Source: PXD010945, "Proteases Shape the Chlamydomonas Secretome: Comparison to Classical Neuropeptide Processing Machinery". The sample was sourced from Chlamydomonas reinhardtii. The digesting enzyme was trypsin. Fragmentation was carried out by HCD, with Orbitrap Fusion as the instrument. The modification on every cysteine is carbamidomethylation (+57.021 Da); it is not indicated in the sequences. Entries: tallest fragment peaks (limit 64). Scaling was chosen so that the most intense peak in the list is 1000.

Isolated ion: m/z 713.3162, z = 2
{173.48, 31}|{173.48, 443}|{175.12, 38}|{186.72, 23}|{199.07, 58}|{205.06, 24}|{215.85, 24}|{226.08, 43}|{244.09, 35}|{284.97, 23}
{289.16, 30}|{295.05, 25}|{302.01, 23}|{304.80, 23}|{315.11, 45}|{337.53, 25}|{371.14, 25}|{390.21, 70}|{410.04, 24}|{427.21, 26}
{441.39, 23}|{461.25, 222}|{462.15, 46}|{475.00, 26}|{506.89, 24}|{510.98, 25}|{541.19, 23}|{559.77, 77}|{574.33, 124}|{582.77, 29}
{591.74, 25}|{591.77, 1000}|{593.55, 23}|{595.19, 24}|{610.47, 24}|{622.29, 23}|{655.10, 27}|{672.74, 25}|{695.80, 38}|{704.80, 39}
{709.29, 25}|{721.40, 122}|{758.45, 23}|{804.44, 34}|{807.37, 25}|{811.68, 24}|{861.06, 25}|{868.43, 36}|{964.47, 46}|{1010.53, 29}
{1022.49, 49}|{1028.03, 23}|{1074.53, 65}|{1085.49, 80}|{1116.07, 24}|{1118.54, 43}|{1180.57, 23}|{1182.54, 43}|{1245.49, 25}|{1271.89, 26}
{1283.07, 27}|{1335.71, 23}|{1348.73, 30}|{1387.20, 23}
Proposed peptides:
#1 ENPGCM[Oxidation]FIATNR (confident, 99%)
Chemical formula: C58H92N18O20S2
Calculated mass: 1424.6177 Da
Precursor error: +0.1 ppm
Explained intensity: 58%
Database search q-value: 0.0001
Order not fixed by the main ion series: E1-N2, G4-C5
Peak labels: y1 (175.12), y2 (289.16), y3 (390.21), y4 (461.25), y5 (574.33), y6 (721.40), y7 (868.43), y9 (1085.49), y10 (1182.54), y10^2+ (591.77), b2 (244.09), y7-CH4SO (804.44), y8-CH4SO (964.47), y10-CH4SO (1118.54), y10-CH4SO^2+ (559.77), y10-H2O^2+ (582.77), b2-H2O (226.08), precursor-NH3^2+ (704.80), internal PGC (315.11), internal PGCM[Oxidation] (462.15)